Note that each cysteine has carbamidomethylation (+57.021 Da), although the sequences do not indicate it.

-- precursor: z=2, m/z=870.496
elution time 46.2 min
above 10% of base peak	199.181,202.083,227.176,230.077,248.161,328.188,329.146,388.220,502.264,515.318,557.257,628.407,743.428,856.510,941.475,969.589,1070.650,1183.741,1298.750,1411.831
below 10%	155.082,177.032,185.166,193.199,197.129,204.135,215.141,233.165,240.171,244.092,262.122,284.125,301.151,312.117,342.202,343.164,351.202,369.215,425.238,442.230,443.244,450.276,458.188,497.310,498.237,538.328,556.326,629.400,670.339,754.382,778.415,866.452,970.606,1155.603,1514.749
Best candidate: NDVLDLTLIDLPGLTK
Estimated confidence: 0.99
Modified residues: none | Formula: C78H134N18O26 | Intensity explained: 71% | Bonds covered: 11 of 15
Matched peaks: 155.082: internal PG, 197.129: internal LT-H2O, 202.083: a2, 215.141: internal LT, 230.077: b2, 248.161: y2, 301.151: a3, 312.117: b3-NH3, 328.188: internal DVL, 329.146: b3, 369.215: internal PGLT, 442.230: b4, 497.310: y5-H2O, 515.318: y5, 557.257: b5, 628.407: y6, 670.339: b6, 743.428: y7, 856.510: y8, 866.452: b8-H2O, 969.589: y9, 1070.650: y10, 1183.741: y11, 1298.750: y12, 1411.831: y13
Probable co-eluting peptide: LLDNETLYYLNPSGK [z=2] - 204.135: y2, 227.176: b2, 342.202: b3, 388.220: y4, 502.264: y5, 778.415: y7, 941.475: y8, 1155.603: y10

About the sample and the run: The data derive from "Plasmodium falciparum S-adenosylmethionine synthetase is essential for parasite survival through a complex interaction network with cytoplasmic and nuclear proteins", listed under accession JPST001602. Experimental condition: organism: Plasmodium falciparum; strain: NF54; extract: streptavidin pull-down of biotinylated proteins; method: nanoLC-MS/MS Orbitrap Exploris 480 DDA positive mode. The proteins had been digested by trypsin. The peptide ions were fragmented by HCD.